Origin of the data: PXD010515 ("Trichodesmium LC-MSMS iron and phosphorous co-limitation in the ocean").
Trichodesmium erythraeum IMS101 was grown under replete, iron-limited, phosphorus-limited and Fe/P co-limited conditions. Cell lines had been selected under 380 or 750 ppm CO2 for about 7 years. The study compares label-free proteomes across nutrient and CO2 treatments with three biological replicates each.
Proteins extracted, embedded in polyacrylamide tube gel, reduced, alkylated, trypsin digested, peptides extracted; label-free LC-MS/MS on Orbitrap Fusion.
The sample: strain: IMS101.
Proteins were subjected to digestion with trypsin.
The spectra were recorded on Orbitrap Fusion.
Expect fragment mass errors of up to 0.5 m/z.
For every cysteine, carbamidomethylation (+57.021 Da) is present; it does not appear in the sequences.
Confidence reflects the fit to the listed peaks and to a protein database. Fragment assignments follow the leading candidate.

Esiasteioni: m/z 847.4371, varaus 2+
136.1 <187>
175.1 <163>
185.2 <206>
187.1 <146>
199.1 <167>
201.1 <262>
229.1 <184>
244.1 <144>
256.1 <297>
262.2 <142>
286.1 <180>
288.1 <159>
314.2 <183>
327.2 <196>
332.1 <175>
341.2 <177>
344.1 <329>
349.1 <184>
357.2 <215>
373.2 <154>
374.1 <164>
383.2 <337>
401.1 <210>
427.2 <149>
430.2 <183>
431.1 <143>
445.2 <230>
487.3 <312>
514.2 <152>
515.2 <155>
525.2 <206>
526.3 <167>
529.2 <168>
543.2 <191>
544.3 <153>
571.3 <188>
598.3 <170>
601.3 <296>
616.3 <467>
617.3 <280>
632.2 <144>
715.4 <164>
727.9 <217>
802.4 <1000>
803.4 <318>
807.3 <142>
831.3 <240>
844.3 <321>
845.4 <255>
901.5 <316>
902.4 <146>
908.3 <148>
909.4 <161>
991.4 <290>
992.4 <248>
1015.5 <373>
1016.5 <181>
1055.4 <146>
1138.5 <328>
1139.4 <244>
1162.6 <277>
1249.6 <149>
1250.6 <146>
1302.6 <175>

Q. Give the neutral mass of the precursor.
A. First m/z − 1.00728, then × 2: 1692.860 Da.

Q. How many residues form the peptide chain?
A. Length: 15 residues.

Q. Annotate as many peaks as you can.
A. a2+ (201.1) | b2+ (229.1) | b3+ (344.1) | y3+ (373.2) | b4-H2O+ (427.2) | b4+ (445.2) | y4+ (487.3) | b5-H2O+ (514.2) | y5-H2O+ (598.3) | y5+ (616.3) | y6+ (715.4) | y7+ (802.4) | y7+ 13C (803.4) | y8+ (901.5) | y8+ 13C (902.4) | y9+ (1015.5) | y9+ 13C (1016.5) | y10+ (1162.6) | y11+ (1249.6) | y11+ 13C (1250.6)

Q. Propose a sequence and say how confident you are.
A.
* IDDTSFNVSVENLIK [0.99]

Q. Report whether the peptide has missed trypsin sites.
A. It has none.